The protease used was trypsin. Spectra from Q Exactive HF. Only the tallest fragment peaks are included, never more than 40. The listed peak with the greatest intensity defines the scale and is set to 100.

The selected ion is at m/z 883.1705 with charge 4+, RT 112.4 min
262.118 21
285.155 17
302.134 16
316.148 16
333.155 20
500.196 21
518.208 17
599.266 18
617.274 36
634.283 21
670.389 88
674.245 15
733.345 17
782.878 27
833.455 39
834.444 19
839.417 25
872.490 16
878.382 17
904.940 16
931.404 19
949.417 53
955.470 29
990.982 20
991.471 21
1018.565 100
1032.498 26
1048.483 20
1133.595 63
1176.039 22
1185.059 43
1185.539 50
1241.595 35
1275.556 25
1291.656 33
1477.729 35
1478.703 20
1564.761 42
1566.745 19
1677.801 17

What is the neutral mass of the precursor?
The value is 3528.653 Da, the product of (m/z − 1.00728) and 4.

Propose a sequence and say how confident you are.
1. SEVSDVFNAVIDGTDATMLSGESAN(deam)GKYPVEAVR: 99%

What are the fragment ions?
y6	670.389
y7	833.455
y9	1018.565
y10	1133.595
y12	1291.656
y14	1477.729
y15	1564.761
y15^2	782.878
y16^2	839.417
y17^2	904.940
y18^2	955.470
y19^2	990.982
y23^2	1185.059
y24^2	1241.595
b3	316.148
b5	518.208
b6	617.274
b8	878.382
b9	949.417
b10	1048.483
y23-H2O^2	1176.039
b5-H2O	500.196
b6-H2O	599.266
b9-H2O	931.404
int FN	262.118
int NAV	285.155
int VSD	302.134
int FNA	333.155

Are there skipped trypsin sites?
Cleavage did not occur after K27; the total is 1.

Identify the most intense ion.
The peak at m/z 1018.565 is the ion y9, which here means the last 9 residues (GKYPVEAVR), charge 1+.

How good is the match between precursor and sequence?
Using the theoretical m/z of 883.1714, one obtains an error of -1.1 ppm.

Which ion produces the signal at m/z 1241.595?
You are looking at y24^2 at m/z 1241.595, which corresponds to the last 24 residues (IDGTDATMLSGESANGKYPVEAVR), charge 2+.